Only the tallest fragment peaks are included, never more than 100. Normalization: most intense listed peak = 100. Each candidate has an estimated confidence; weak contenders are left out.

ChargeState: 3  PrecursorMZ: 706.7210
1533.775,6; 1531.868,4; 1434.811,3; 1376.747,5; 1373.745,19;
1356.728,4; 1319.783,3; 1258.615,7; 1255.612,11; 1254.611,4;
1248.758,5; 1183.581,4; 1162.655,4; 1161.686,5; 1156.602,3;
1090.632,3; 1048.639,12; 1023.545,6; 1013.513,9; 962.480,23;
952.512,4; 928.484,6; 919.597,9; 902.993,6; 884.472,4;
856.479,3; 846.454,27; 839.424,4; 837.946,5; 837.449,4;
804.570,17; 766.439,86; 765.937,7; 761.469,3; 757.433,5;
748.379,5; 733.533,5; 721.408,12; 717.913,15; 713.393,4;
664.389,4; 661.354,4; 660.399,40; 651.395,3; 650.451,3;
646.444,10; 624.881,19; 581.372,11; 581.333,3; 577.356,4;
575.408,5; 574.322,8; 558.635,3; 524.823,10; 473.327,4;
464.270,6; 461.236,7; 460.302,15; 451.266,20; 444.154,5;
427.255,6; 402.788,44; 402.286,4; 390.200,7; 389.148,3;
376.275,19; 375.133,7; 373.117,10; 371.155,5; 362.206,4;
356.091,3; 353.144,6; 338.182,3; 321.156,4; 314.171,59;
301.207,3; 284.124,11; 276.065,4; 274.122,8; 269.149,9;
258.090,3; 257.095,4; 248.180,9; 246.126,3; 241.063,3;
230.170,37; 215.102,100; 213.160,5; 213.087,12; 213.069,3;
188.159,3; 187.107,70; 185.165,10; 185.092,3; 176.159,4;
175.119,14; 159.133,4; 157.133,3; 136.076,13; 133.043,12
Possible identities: {"DVVIC[+57.0215]PDASLEDAK[+229.1629]K[+229.1629]": "99%"}
Precursor mass error: -1.5 ppm
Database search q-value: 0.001
Protein's organism: Homo sapiens
Observed mass: 2117.141 Da
Order not shown by the fragments: D1-V2, S9-L10
Interpreted peaks:
215.10  b2
766.44  y10^2+
187.11  a2
314.17  b3
402.79  y3^2+
660.40  y8^2+
230.17  intact tag
846.45  y11^2+
376.28  y1
624.88  y7^2+
804.57  y3
460.30  y4^2+
717.91  y9^2+
133.04  imm. C(cam)
213.09  int PD
1048.64  y5
284.12  int PDA
373.12  int C[+57.0215]PD
185.17  int VI-CO
524.82  y5^2+
919.60  y4
274.12  int IC[+57.0215]
427.26  b4
902.99  y12^2+
757.43  y10-H2O^2+
213.16  int VI
733.53  y2
371.16  int PDAS
837.95  y11-NH3^2+
1248.76  y7
444.15  int C[+57.0215]PDA
1531.87  y10
837.45  y11-H2O^2+
246.13  int IC[+57.0215]-CO
651.40  y8-H2O^2+
185.09  int PD-CO
1319.78  y8
258.09  int C[+57.0215]P
1434.81  y9

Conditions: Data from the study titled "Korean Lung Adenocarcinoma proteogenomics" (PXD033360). Sample from Homo sapiens. The sample: material: lung tissue; clinical group: never-smoker lung adenocarcinoma without EGFR or ALK alteration; extract: tryptic peptides, high-pH reversed-phase fraction, global proteome; fraction: 19. The digesting enzyme was trypsin. For these measurements the instrument was Q Exactive and fragmentation was done by HCD.